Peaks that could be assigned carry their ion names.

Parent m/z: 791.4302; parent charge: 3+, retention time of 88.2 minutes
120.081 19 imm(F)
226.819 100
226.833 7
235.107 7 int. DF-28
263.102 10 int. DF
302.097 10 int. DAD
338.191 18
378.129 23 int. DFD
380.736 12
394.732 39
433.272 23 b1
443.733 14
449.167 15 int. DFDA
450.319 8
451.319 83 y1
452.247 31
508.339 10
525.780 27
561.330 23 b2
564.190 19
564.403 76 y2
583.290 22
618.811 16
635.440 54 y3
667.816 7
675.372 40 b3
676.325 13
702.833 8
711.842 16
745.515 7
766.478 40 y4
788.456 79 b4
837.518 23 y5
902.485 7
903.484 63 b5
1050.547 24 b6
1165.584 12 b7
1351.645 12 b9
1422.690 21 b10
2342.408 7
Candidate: [TMTpro]-QQNIDFDADALAMALK[TMTpro] (0.99)
Modified residues: a TMTpro tag on the N-terminus and a TMTpro tag on K16
Molecular formula: C92[13C]14H172N22[15N]4O32S
Monoisotopic mass: 2371.2703 Da
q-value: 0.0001
Source protein: Peptidyl-prolyl cis-trans isomerase (fkpA, Q6MK44)
Residues: 47-62

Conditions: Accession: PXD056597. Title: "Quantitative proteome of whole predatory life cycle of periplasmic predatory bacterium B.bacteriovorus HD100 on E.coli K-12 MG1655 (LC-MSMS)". The sample was obtained from Bdellovibrio bacteriovorus HD100. Conditions of this sample: strain: HD100 and K-12 MG1655; material: cell pellet; genotype: wild type; medium: Ca/HEPES buffer. enzyme=trypsin. What were the spectra measured on? Orbitrap Fusion Lumos.